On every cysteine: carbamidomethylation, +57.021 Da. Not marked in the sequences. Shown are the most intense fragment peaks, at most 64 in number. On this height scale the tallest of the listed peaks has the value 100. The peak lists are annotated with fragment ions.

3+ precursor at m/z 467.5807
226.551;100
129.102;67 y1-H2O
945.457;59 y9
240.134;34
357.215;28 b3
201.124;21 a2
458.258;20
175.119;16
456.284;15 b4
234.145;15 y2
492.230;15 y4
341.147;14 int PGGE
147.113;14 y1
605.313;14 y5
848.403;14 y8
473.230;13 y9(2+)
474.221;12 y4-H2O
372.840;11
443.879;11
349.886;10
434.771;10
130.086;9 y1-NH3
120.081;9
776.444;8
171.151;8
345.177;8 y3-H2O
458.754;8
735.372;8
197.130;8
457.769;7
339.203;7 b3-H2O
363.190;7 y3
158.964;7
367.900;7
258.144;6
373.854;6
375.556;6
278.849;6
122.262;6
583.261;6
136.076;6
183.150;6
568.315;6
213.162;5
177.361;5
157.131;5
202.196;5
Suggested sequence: VEKVPGGEIEESK
Estimated confidence: almost certain, 99%
Mods: none
Elemental formula: C60H101N15O23
Monoisotopic mass: 1399.7195 Da
Mass error: +0.6 ppm
Matched intensity: 48%
Observed mass: 1399.720 Da
Residues the ladder does not order: V1-K3, G6-E8

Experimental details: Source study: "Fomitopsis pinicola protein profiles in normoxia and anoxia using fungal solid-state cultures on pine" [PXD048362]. The sample was taken from Fomitopsis pinicola. Digestion protease: trypsin. Run on Orbitrap Exploris 480.